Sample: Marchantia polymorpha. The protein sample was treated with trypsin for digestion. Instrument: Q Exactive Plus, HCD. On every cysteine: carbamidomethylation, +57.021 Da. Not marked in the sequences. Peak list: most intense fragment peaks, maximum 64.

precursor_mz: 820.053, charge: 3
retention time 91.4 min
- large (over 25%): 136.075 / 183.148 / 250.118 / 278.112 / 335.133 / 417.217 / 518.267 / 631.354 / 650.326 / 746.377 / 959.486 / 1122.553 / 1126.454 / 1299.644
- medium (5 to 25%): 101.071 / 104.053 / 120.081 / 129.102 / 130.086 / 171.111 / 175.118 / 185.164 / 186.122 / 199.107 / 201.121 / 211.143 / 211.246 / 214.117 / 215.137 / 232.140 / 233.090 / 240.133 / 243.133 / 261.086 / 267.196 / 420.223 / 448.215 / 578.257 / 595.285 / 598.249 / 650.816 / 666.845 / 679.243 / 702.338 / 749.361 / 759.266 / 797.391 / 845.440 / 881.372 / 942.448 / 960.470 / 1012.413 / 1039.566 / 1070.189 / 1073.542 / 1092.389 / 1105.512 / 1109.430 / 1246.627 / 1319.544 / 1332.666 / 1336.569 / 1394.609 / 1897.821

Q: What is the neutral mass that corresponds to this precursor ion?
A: First m/z − 1.00728, then × 3: 2457.137 Da.

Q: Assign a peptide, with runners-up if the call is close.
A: NYGIFGNDMNPIYNVDLTGQGR
Chance of being right: 99%
Close rivals: -

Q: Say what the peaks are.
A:
746.377: y7+
1122.553: y10+
278.112: b2+
136.075: immonium Y
959.486: y9+
335.133: b3+
183.148: int. PI-CO
1126.454: b10+
417.217: y4+
250.118: a2+
631.354: y6+
518.267: y5+
175.118: y1+
120.081: immonium F
845.440: y8+
1332.666: y12+
171.111: int. GI
448.215: b4+
1105.512: y10-NH3+
881.372: b8+
1109.430: b10-NH3+
211.143: int. PI
232.140: y2+
104.053: immonium M
101.071: immonium Q
1012.413: b9+
595.285: b5+
942.448: y9-NH3+
214.117: int. NV
215.137: int. LT
261.086: b2-NH3+
578.257: b5-NH3+
666.845: y12++
186.122: int. NV-CO
702.338: int. PIYNVD
420.223: a4+

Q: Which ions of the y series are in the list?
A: y1, y2, y4, y5, y6, y7, y8, y9, y10 and y12.

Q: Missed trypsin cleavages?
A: No site was missed.

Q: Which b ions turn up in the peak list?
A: b2, b3, b4, b5, b8, b9 and b10.